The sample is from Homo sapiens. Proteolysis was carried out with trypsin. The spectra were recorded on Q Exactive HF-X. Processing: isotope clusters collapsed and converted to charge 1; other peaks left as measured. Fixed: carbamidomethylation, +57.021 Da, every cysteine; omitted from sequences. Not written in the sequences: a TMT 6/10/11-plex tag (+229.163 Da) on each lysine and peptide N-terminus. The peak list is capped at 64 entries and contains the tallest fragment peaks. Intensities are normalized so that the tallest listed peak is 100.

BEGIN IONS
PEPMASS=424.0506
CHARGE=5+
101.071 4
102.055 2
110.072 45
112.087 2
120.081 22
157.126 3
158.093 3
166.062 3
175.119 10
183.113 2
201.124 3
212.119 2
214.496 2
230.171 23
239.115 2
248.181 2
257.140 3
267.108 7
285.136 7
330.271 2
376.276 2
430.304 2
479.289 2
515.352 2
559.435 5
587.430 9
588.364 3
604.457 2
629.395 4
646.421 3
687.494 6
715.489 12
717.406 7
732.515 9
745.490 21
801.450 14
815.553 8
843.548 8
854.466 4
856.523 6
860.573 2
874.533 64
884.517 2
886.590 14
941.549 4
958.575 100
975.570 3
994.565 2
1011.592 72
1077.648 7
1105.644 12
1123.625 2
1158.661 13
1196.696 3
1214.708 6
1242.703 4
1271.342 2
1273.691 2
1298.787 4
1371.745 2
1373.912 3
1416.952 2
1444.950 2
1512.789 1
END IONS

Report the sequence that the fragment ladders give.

The neutral mass of the precursor (m/z 424.0506, 5+) is 2115.217 Da.

y ladder as read from the C-terminus, with water plus a proton (19.018) as the base:
y1 175.119: +156.101 = R
y3 646.421: +471.302 = a gap that fits K(+229.16) + N (order open)
y4 745.490: +99.069 = V
y5 874.533: +129.043 = E
y6 1011.592: +137.059 = H
y7 1158.661: +147.069 = F
y8 1273.691: +115.030 = D
Subtract the last y ion from the whole peptide (MH+): 842.53 = an open gap

For the b series, read from the N-terminus and start from a proton (1.007):
b1 587.430: +586.423 = K(+229.16) with the terminal +229.16
b2 715.489: +128.059 = Q
b3 843.548: +128.059 = Q
b4 958.575: +115.027 = D
b5 1105.644: +147.069 = F
b6 1242.703: +137.059 = H
b7 1371.745: +129.042 = E

Sequence with mass gaps: KQQDFHEV<471.302>R.

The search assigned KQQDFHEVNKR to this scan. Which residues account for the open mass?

The gap of 471.302 is NK[+229.1629], calculated 471.301.
Calculated mass 2115.216 Da; observed 2115.217 Da.

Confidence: very high
Peak annotations:
101.071  imm(Q)
102.055  imm(E)
110.072  imm(H)
112.087  imm(R-NH3)
120.081  imm(F)
158.093  y1-NH3
175.119  y1
230.171  cleaved tag
239.115  int(HE-CO)
257.140  int(FH-CO)
267.108  int(HE)
285.136  int(FH)
515.352  y2-NH3
559.435  a1
587.430  b1
629.395  y3-NH3
646.421  y3
687.494  a2
715.489  b2
745.490  y4
815.553  a3
843.548  b3
856.523  y5-H2O
874.533  y5
941.549  b4-NH3
958.575  b4
994.565  y6-NH3
1011.592  y6
1077.648  a5
1105.644  b5
1158.661  y7
1214.708  a6
1242.703  b6
1273.691  y8
1371.745  b7
1512.789  y10-NH3